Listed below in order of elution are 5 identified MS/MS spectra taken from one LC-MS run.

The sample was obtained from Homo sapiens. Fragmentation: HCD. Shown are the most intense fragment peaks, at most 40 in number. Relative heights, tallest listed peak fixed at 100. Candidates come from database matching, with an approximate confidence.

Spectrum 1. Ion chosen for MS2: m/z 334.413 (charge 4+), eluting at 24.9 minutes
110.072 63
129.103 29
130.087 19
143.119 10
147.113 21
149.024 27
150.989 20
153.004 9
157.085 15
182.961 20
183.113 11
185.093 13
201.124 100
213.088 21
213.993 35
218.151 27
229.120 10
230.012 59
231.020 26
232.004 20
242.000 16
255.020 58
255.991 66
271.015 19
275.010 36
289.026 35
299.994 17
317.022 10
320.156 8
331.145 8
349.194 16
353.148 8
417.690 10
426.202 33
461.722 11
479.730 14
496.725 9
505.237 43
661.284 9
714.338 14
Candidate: PDLSAHNNHMAK, 0.99
Formula: C55H87N19O18S
Protein match: Creatine kinase B-type (CKB, P12277)
Location: 21-32
Organism: Homo sapiens
Explained peaks: y2-NH3 (201.124) | immonium H (110.072) | y9^2 (505.237) | y7^2 (426.202) | y1-H2O (129.103) | y2 (218.151) | b2 (213.088) | y1 (147.113) | y1-NH3 (130.087) | y3 (349.194) | y6 (714.338) | a2 (185.093) | y8^2 (461.722) | y7-NH3^2 (417.690) | DL internal (229.120) | y9-NH3^2 (496.725)

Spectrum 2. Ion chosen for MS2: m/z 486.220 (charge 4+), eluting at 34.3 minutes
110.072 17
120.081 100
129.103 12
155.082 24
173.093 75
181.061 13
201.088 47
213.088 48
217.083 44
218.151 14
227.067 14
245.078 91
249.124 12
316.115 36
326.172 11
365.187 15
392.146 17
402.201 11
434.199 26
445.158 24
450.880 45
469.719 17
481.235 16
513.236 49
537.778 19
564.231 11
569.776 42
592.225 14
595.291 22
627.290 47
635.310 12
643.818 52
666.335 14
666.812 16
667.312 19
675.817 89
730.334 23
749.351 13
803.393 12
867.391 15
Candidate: AEDEFPDLSAHNNHM[Oxidation]AK, 0.90
Formula: C81H120N24O30S
Protein match: Creatine kinase B-type (CKB, P12277)
Location: 16-32
Organism: Homo sapiens
Explained peaks: immonium F (120.081) | ED internal (245.078) | y12^2 (675.817) | a2 (173.093) | y12-CH4SO^2 (643.818) | y9^2 (513.236) | PD internal (213.088) | b2 (201.088) | y11^2 (627.290) | y12^3 (450.880) | ED-CO internal (217.083) | y10^2 (569.776) | b3 (316.115) | y7^2 (434.199) | b4 (445.158) | y6 (730.334) | y11-CH4SO^2 (595.291) | y10-CH4SO^2 (537.778) | y12-H2O^2+i (667.312) | DEF internal (392.146) | immonium H (110.072) | y8^2 (469.719) | y12-H2O^2 (666.812) | y9-CH4SO^2 (481.235) | y7 (867.391) | y3 (365.187) | ED-H2O internal (227.067) | y6-CH4SO (666.335) | b5 (592.225) | y2 (218.151) | y13^2 (749.351) | y1-H2O (129.103) | y7-CH4SO (803.393) | y7-CH4SO^2 (402.201) | PDL internal (326.172) | a5 (564.231)

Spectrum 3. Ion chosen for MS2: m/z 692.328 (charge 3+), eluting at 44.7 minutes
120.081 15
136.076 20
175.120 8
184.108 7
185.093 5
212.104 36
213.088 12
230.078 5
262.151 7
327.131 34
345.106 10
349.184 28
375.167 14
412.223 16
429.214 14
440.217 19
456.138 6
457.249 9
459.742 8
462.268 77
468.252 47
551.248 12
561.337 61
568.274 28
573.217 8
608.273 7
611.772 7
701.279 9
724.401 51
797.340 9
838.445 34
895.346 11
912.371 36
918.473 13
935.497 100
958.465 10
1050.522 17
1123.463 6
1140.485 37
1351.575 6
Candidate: PDNLQGGDDLDPNYVLSSR, 0.99
Formula: C87H135N25O34
Protein match: Creatine kinase B-type (CKB, P12277)
Location: 112-130
Organism: Homo sapiens
Explained peaks: y8 (935.497) | y4 (462.268) | y5 (561.337) | y6 (724.401) | y8^2 (468.252) | b11 (1140.485) | b9 (912.371) | PN internal (212.104) | b3 (327.131) | y7 (838.445) | y3 (349.184) | b5 (568.274) | immonium Y (136.076) | b4 (440.217) | y9 (1050.522) | a4 (412.223) | PNY internal (375.167) | y8-NH3 (918.473) | b2 (213.088) | b5-NH3 (551.248) | b9-NH3 (895.346) | GGDD internal (345.106) | b8 (797.340) | y1 (175.120) | y8-NH3^2 (459.742) | PN-CO internal (184.108) | y2 (262.151) | b6-NH3 (608.273) | b11-NH3 (1123.463) | b13 (1351.575) | a2 (185.093) | DN internal (230.078)

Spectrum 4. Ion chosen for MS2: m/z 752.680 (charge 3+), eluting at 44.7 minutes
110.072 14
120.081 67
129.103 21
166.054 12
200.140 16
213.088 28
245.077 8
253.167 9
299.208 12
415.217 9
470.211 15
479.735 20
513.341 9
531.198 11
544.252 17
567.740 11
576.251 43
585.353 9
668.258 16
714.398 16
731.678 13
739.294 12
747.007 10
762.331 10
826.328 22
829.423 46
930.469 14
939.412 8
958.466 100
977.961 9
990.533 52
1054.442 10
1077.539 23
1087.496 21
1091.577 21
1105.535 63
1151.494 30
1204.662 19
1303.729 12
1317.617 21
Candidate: LRFPAEDEFPDLSAHNNHM[Oxidation], 0.99
Formula: C98H142N28O32S
Protein match: Creatine kinase B-type (CKB, P12277)
Location: 12-30
Organism: Homo sapiens
Explained peaks: b8 (958.466) | immonium F (120.081) | b9 (1105.535) | b7 (829.423) | y10^2 (576.251) | y10 (1151.494) | PD internal (213.088) | a9 (1077.539) | y7 (826.328) | y10-CH4SO (1087.496) | b11 (1317.617) | b8^2 (479.735) | y10-CH4SO^2 (544.252) | b6 (714.398) | y5 (668.258) | y8^2 (470.211) | a8 (930.469) | immonium H (110.072) | y6 (739.294) | y1 (166.054) | y10-NH3^2 (567.740) | y4 (531.198) | y7-CH4SO (762.331) | precursor-NH3^3 (747.007) | y9 (1054.442) | b7^2 (415.217) | b5 (585.353) | b2-NH3 (253.167) | ED internal (245.077) | y8 (939.412)

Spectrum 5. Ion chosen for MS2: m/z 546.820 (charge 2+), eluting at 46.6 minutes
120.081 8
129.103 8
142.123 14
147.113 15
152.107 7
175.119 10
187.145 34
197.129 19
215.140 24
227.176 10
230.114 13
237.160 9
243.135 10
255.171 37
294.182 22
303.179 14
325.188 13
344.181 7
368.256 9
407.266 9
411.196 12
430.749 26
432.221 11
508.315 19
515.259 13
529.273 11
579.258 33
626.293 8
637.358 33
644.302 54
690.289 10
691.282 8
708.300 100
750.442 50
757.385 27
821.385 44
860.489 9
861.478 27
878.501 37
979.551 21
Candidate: LTQIETLFK, 0.99
Formula: C51H85N11O15
Protein match: Creatine kinase B-type (CKB, P12277)
Location: 257-265
Organism: Homo sapiens
Explained peaks: y6 (750.442) | y7 (878.501) | a2 (187.145) | y5 (637.358) | y7-NH3 (861.478) | y7-H2O^2 (430.749) | b2 (215.140) | y2 (294.182) | y8 (979.551) | y4 (508.315) | b2-H2O (197.129) | y1 (147.113) | b3-H2O (325.188) | TQ internal (230.114) | IE internal (243.135) | y7-H2O (860.489) | y3 (407.266) | immonium F (120.081) | y1-H2O (129.103) | IET internal (344.181)